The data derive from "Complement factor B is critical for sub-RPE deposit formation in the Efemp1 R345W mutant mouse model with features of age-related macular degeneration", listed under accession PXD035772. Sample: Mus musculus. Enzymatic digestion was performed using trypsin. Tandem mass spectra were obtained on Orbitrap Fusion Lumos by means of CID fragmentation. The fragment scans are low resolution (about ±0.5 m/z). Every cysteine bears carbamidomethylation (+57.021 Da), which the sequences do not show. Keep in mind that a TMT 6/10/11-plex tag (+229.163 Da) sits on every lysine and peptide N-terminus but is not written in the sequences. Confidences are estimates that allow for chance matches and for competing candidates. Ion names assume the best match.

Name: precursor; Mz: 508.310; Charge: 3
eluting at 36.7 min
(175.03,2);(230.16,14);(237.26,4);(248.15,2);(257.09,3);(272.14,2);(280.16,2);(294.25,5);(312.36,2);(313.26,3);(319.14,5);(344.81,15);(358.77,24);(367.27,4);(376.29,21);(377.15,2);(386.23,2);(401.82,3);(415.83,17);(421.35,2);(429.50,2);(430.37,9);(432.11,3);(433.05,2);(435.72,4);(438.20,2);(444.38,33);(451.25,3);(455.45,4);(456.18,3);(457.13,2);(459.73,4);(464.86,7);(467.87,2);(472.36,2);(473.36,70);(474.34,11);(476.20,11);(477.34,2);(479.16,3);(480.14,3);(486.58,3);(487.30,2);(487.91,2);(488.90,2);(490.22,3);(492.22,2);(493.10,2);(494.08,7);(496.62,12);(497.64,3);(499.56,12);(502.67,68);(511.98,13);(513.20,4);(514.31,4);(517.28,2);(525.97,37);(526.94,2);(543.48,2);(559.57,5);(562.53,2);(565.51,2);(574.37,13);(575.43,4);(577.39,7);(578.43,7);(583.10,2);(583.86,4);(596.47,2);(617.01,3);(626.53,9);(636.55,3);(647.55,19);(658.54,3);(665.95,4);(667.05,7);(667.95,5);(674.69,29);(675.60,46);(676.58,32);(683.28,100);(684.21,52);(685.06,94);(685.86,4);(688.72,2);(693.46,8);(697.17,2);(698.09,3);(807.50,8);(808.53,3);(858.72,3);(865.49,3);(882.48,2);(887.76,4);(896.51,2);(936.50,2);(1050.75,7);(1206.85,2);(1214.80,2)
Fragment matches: b2(2+) (358.77); y1 (376.29); y1 iso1 (377.15); b3(2+) (415.83); b4(2+) (444.38); y2 (473.36); y2 iso1 (474.34); precursor-H2O(3+) (502.67); b5(2+) (525.97); b6(2+) (574.37); y3 (636.55); y4 (693.46); y5 (807.50); y5 iso1 (808.53); y6 (936.50); b5 (1050.75)
Best hit: KENGYPK (confidence 0.99)
PTMs: only the fixed ones
Molecular formula: C61[13C]12H118N13[15N]3O18
Observed mass: 1521.908 Da